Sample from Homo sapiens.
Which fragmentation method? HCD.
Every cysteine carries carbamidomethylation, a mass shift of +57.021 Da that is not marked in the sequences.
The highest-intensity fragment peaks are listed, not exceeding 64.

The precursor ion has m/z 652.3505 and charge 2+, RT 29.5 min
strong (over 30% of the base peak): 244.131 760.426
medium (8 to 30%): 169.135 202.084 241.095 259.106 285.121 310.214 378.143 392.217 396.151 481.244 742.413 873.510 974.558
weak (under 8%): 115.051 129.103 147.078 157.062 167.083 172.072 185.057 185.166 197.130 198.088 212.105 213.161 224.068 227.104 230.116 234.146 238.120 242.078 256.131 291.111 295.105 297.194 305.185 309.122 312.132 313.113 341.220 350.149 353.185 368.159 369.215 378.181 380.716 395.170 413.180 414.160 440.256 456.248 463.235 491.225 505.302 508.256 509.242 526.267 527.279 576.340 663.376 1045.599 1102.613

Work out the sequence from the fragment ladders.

The precursor, m/z 652.3505 with charge state 2+, has neutral mass 1302.686 Da.

y ions: C-terminus first, starting mass water plus a proton (19.018):
y2 234.146: +215.128 = perhaps K + S (order unknown)
y3 305.185: +71.039 = A
y4 392.217: +87.032 = S
y5 505.302: +113.085 = L/I
y6 576.340: +71.038 = A
y7 663.376: +87.036 = S
y8 760.426: +97.050 = P
y9 873.510: +113.084 = L/I
y10 974.558: +101.048 = T
y11 1045.599: +71.041 = A
y12 1102.613: +57.014 = G
Spacing between the final y ion and MH+: 201.08 = perhaps N + S (order unknown)

The b ladder begins at 1.007 (a proton) and is read from the N-terminus:
b2 202.084: +201.077 = perhaps N + S (order unknown)
b3 259.106: +57.022 = G

Result: <gap 201.077>GATLPSALSA<gap 215.128>, incomplete where a mass is shown. Each L may be isoleucine.

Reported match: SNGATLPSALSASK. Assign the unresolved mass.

- SN: calculated 201.075, observed 201.077
- SK: calculated 215.127, observed 215.128
Calculated mass 1302.678 Da; observed 1302.686 Da.

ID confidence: firm
Annotation: 129.103 y1-H2O; 172.072 internal NG; 185.057 b2-NH3; 202.084 b2; 212.105 internal GAT-H2O; 230.116 internal GAT; 234.146 y2; 238.120 internal PSA-H2O; 241.095 b3-H2O; 242.078 b3-NH3; 256.131 internal PSA; 259.106 b3; 305.185 y3; 312.132 b4-H2O; 313.113 b4-NH3; 369.215 internal LPSA; 380.716 y8 2+; 392.217 y4; 413.180 b5-H2O; 414.160 b5-NH3; 456.248 internal PSALS; 505.302 y5; 526.267 b6-H2O; 576.340 y6; 663.376 y7; 742.413 y8-H2O; 760.426 y8; 873.510 y9; 974.558 y10; 1045.599 y11; 1102.613 y12